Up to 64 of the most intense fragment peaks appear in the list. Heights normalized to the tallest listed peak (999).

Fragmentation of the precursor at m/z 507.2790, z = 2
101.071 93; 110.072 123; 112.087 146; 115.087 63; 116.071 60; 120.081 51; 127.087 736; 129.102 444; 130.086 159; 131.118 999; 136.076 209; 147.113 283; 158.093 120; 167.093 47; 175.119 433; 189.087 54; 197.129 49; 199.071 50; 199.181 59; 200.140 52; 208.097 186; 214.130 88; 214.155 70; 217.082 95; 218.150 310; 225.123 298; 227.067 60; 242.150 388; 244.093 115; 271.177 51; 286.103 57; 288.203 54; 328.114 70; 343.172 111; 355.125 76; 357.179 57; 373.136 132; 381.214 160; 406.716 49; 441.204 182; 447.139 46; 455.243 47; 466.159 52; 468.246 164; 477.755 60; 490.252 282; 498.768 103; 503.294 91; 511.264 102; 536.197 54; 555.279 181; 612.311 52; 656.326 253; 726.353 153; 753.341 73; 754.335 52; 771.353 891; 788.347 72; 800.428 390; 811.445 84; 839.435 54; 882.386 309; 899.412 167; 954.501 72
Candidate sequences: {"[Carbamidomethyl]-RPAETNLR": 0.80}
Labelled peaks: 175.119 y1 | 288.203 y2 | 503.294 y4 | 800.428 y7 | 214.130 b1 | 511.264 b4 | 612.311 b5 | 726.353 b6 | 839.435 b7 | 158.093 y1-NH3 | 271.177 y2-NH3 | 811.445 a7 | 498.768 parent-NH3^2 | 112.087 imm(R-NH3)

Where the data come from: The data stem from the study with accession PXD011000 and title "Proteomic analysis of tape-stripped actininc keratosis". Source organism: Homo sapiens. The study evaluates tape stripping of the stratum corneum as a non-invasive way to profile the skin proteome in actinic keratosis. Tape strips from lesional and normal skin of five patients were analysed by label-free LC-MS/MS, each in two technical replicate injections. The sample: material: skin stratum corneum (tape strip); clinical group: actinic keratosis lesion. Protein cleavage by trypsin. Instrument and fragmentation method: Q Exactive, HCD.